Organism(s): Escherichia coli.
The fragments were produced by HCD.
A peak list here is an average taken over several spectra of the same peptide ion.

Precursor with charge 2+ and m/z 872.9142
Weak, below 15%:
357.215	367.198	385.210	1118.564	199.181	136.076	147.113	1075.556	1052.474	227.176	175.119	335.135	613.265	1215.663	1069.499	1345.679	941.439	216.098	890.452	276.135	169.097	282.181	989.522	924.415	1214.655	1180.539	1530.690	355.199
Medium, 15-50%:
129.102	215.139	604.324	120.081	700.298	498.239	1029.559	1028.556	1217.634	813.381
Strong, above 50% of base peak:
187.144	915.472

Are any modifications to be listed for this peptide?
Yes. To be listed: formylation on S4.

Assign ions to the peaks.
- y(1) +K, 147.113
- y(3) +GY, 367.198
- y(4) +M, 498.239
- y(5) +D, 613.265
- y(6) +S, 700.298
- y(7) +L, 813.381
- y(8) +Q, 941.439
- y(9) +Q, 1069.499
- y(13), 1530.690
- b(2) +TI, 215.139
- y(1)-H2O, 129.102
- y(8)-NH3, 924.415
- y(9)-NH3, 1052.474
- y(10)-NH3, 1180.539
- a(2), 187.144
- internal FQ, 276.135
- imm. F, 120.081
- imm. Y, 136.076

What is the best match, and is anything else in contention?
* TIAS[+27.9949]FQQQLSDMGYK, confident, 99%